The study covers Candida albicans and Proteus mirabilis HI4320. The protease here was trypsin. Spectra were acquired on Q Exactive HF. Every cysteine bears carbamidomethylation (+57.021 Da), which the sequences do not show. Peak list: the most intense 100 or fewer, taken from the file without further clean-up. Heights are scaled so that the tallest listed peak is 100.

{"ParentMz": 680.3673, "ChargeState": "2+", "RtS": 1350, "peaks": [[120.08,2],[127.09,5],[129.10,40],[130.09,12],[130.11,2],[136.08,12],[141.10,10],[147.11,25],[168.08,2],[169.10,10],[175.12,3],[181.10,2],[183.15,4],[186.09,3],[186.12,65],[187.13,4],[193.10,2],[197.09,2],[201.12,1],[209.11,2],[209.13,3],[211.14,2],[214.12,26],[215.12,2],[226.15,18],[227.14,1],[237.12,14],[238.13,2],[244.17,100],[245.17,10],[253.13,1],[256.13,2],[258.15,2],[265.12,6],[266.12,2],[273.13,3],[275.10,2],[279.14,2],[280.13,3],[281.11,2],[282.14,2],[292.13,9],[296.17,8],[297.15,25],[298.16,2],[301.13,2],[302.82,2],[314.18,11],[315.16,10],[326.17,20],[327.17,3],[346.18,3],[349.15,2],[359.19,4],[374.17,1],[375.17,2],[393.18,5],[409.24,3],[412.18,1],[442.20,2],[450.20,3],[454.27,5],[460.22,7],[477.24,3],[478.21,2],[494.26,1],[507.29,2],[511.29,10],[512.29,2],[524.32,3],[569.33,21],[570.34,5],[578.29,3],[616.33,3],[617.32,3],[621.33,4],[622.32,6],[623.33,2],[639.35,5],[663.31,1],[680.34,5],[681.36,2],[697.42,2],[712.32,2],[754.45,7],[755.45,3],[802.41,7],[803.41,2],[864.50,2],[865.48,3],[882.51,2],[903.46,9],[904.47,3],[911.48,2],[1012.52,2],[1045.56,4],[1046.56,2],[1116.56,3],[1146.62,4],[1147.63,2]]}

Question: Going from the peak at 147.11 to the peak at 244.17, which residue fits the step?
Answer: Peak-to-peak difference 97.06; matches proline (P), residue mass 97.05.

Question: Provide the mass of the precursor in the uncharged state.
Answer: M = (m/z − 1.00728) × 2 = 1358.720 Da.

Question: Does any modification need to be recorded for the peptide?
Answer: No reportable modification.

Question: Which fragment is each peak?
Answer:
mz,ion
147.11,y1
244.17,y2
359.19,y3
569.33,y5
697.42,y6
754.45,y7
882.51,y8
1045.56,y9
1146.62,y10
214.12,b2
315.16,b3
663.31,b6
1116.56,b10
129.10,y1-H2O
130.09,y1-NH3
226.15,y2-H2O
227.14,y2-NH3
454.27,y4-H2O
864.50,y8-H2O
865.48,y8-NH3
197.09,b2-NH3
297.15,b3-H2O
460.22,b4-H2O
186.12,a2
183.15,int(PI-CO)
186.09,int(QG)
201.12,int(VT)
211.14,int(PI)
237.12,int(TY-CO)
265.12,int(TY)
292.13,int(YQ)
314.18,int(QGK)
326.17,int(PID)
349.15,int(YQG)
375.17,int(TYQ-H2O)
393.18,int(TYQ)
450.20,int(TYQG)
477.24,int(YQGK)
136.08,imm. Y
130.11,y1-H2O 13C
187.13,a2 13C
215.12,b2 13C
238.13,int(TY-CO) 13C
245.17,y2 13C
266.12,int(TY) 13C
327.17,int(PID) 13C
570.34,y5 13C
755.45,y7 13C
1046.56,y9 13C
1147.63,y10 13C

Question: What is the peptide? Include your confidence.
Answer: NVTYQGKPIDPK
Conf.: 0.99

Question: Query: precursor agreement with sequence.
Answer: From the calculated m/z, 680.3670, an error of +0.5 ppm follows.

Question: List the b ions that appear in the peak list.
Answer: b2, b3, b6 and b10.

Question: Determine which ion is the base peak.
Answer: The m/z 244.17 peak is y2, meaning the last 2 residues (PK), charge 1+.